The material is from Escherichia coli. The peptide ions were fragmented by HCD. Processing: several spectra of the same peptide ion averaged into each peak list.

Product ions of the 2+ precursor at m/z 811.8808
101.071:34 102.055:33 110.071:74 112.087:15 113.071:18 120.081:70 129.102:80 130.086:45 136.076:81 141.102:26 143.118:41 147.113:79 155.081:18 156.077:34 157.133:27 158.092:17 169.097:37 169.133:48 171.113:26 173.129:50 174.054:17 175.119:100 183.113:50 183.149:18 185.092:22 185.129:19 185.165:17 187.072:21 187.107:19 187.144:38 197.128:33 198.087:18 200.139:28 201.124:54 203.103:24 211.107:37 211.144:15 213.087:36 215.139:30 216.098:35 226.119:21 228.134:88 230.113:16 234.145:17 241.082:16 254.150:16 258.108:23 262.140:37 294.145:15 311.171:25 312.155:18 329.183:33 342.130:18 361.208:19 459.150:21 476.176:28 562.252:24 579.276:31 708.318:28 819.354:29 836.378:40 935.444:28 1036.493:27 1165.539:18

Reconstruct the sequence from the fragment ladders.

The precursor at m/z 811.8808 with charge 2+ has a neutral mass of 1621.747 Da.

With water plus a proton (19.018) as the starting point, the y ladder from the C-terminus reads:
y1 147.113: +128.095 = K
y2 262.140: +115.027 = D
y3 361.208: +99.068 = V
y(n) 579.276: +218.068 = a gap (could be A + M(+15.99), or M + S, in either order)
y(n) 708.318: +129.042 = E
y(n) 836.378: +128.060 = Q
y(n) 935.444: +99.066 = V
y(n) 1036.493: +101.049 = T
y(n) 1165.539: +129.046 = E
Final y -> MH+: 457.22 = a gap (residues unknown)

b series (read from the N-terminus; start 1.007, a proton):
b2 228.134: +227.127 = a gap (could be A + R, or L/I + N, or Q + V, in either order)
b3 329.183: +101.049 = T

Given the precursor mass, the b ion at 329.183 and the y ion at 1165.539 break bonds that are 129.04 apart: E

Sequence with mass gaps: {227.127}TEETVQE{218.068}VDK.

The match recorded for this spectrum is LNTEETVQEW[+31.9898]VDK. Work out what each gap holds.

- LN: calculated 227.127, observed 227.127
- W[+31.9898]: calculated 218.069, observed 218.068
The whole peptide comes to 1621.747 Da, against 1621.747 measured.

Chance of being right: 99%
Interpreted peaks:
147.113,y1
262.140,y2
361.208,y3
579.276,y4
708.318,y5
836.378,y6
935.444,y7
1036.493,y8
1165.539,y9
228.134,b2
329.183,b3
129.102,y1-H2O
130.086,y1-NH3
562.252,y4-NH3
819.354,y6-NH3
211.107,b2-NH3
311.171,b3-H2O
312.155,b3-NH3
200.139,a2
476.176,QEW[+31.9898] internal
101.071,imm(Q)
102.055,imm(E)